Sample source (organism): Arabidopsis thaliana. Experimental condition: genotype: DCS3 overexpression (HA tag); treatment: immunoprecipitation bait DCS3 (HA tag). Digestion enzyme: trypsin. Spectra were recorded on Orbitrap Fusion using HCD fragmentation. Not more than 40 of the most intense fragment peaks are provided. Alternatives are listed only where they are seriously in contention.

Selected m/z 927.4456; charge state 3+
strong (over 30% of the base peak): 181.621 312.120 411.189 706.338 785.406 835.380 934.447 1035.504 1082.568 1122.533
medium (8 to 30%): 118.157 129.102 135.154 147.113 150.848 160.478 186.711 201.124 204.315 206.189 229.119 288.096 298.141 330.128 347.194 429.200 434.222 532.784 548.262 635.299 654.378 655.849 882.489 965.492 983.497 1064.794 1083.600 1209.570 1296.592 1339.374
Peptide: [Acetyl]-ADTVEKVPTVVESSSSSTVEASNSAEK
Confidence: confident
Calculated mass: 2779.3247 Da
Mass error: -3.5 ppm
Share of listed intensity explained: 78%
Protein match: DEAD-box ATP-dependent RNA helicase 38 (RH38, Q93ZG7)
Protein positions: 2-28
Neutral mass: 2779.315 Da
Peaks accounted for:
- y1, 147.113
- y3, 347.194
- y4, 434.222
- y5, 548.262
- y6, 635.299
- y7, 706.338
- y8, 835.380
- y9, 934.447
- y10, 1035.504
- y11, 1122.533
- y12, 1209.570
- y13, 1296.592
- b3, 330.128
- b4, 429.200
- b7, 785.406
- b9, 983.497
- b10, 1082.568
- b12^2, 655.849
- y1-H2O, 129.102
- b3-H2O, 312.120
- b4-H2O, 411.189
- b9-H2O, 965.492
- b10-H2O^2, 532.784
- int. TV, 201.124
- int. VE, 229.119